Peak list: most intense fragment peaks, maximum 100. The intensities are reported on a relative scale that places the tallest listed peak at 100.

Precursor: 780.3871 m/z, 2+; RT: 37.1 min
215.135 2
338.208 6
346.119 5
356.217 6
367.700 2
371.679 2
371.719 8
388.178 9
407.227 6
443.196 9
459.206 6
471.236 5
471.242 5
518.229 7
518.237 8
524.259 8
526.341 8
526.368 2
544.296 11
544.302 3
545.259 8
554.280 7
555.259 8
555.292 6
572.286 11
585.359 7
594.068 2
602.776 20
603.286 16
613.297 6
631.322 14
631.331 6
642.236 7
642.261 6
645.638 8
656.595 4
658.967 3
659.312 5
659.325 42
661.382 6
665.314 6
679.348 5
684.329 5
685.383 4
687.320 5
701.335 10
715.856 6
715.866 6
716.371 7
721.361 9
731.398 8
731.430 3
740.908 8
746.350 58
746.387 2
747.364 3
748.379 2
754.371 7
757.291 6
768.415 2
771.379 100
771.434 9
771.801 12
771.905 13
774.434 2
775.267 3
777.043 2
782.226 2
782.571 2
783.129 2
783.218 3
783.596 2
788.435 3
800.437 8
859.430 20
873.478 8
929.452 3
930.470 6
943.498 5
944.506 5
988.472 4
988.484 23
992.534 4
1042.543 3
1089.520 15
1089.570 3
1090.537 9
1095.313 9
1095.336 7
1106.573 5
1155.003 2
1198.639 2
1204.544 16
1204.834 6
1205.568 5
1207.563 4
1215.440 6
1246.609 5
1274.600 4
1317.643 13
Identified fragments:
215.135	a2
338.208	b3-18
356.217	b3
459.206	internal-LDTE
471.242	b4
518.237	y3
544.296	a5
545.259	y8^2+
554.280	b5-18
572.286	b5
602.776	y9^2+
631.322	y4
659.325	y10^2+
701.335	b6
715.866	y11^2+
716.371	y11^2+ iso1
731.398	prec-98^2+
746.350	y5
771.379	prec-18^2+
859.430	y6
929.452	b8
988.472	y7
1042.543	b9
1089.520	y8
1204.544	y9
1317.643	y10
Leading candidate: ELLDTELDLY[+79.9663]KK
Match confidence: 0.99
Modified residues: phosphorylation on Y10; Bond coverage: 9 of 11; From protein: RNA-binding protein 26 (RBM26, Q5T8P6); Location: 813-824; Protein's organism: Homo sapiens; Neutral mass: 1558.760 Da; Residues whose order the peaks leave open: Y10-K12

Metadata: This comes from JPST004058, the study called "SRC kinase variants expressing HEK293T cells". The biological source of the sample is Homo sapiens. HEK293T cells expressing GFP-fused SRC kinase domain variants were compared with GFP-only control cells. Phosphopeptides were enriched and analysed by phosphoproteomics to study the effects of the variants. Recorded for this sample: strain: HEK293T; material: cell lysate; extract: TiO2 phosphopeptide enrichment. The sample was digested using trypsin.